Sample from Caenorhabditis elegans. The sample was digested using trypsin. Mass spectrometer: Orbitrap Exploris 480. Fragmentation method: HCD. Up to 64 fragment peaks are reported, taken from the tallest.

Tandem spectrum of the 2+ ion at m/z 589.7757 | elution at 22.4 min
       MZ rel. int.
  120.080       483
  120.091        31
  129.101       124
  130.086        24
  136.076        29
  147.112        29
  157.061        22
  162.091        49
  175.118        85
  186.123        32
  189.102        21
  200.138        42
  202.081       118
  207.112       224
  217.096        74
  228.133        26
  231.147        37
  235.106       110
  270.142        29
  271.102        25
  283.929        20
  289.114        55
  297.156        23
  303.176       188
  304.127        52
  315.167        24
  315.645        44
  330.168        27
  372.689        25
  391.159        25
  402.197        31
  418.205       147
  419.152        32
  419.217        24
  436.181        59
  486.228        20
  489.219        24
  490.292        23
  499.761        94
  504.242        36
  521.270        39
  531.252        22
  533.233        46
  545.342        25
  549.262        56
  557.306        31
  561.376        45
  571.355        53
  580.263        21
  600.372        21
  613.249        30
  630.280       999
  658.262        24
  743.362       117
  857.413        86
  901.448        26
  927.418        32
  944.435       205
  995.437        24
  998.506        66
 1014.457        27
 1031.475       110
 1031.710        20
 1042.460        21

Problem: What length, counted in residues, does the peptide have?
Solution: 11 amino acid residues.

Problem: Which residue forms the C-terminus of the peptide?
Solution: Arginine (R)

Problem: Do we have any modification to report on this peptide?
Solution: Yes, the peptide carries deamidation on N8.

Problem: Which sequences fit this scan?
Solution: FSSNLPDN[Deamidated]GAR (99%)

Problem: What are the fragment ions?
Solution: imm F 120.080; y1 175.118; internal NL-28 200.138; internal SN 202.081; a2 207.112; b2-18 217.096; internal NL 228.133; b2 235.106; internal SSN-18 271.102; internal SSN 289.114; internal SNL-18 297.156; y3 303.176; b3-18 304.127; internal SNL 315.167; y6^2 315.645; internal SSNL 402.197; y4 418.205; b4-17 419.152; b4 436.181; a5 521.270; b5-18 531.252; y5 533.233; b5 549.262; y6-17 613.249; y6 630.280; y7 743.362; y8 857.413; y9-17 927.418; y9 944.435; y10-17 1014.457; y10 1031.475

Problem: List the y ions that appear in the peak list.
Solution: y1, y3, y4, y5, y6, y7, y8, y9 and y10.

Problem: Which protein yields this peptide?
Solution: Transcription termination factor 2 (CELE_T23H2.3, P91494), residues 254 to 264.

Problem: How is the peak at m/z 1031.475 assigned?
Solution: m/z 1031.475 = y10; the last 10 residues (SSNLPDNGAR), charge 1+.